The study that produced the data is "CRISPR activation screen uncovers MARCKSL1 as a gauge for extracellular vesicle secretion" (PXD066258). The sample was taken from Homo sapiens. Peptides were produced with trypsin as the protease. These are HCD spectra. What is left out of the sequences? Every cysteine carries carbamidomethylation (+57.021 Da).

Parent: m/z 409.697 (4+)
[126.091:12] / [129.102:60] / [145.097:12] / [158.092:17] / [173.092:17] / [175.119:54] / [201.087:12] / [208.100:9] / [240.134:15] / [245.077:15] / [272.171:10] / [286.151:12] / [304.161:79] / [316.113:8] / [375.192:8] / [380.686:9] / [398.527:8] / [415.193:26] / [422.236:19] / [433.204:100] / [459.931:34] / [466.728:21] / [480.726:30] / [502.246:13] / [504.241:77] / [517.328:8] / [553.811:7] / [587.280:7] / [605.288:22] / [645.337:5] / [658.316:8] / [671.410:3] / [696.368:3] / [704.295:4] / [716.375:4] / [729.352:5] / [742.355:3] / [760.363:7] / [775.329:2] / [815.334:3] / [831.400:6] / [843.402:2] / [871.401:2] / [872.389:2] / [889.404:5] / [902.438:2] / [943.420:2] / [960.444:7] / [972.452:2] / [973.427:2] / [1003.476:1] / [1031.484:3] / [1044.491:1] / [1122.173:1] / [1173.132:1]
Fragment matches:
y1: 175.119
y2: 304.161
y3: 433.204
y4: 504.241
y5: 605.288
b5: 645.337
b6: 760.363
b6²⁺: 380.686
b7: 889.404
b8: 960.444
b8²⁺: 480.726
b9: 1031.484
y1-NH3: 158.092
y2-H2O: 286.151
y3-H2O: 415.193
y3-H2O²⁺: 208.100
y5-H2O: 587.280
y6-H2O: 658.316
y7-H2O: 729.352
y9-H2O: 973.427
b2-NH3: 240.134
b6-H2O: 742.355
b7-H2O: 871.401
b7-NH3: 872.389
b8-NH3: 943.420
internal-AT-CO: 145.097
internal-AT: 173.092
internal-EA: 201.087
internal-DE: 245.077
internal-DEA: 316.113
Interpretation: KQKEMDEAATAEER [99%]
Mods: none
Molecular formula: C65H110N20O27S
Calculated mass: 1634.7570 Da
Cleavages seen: 9 of 13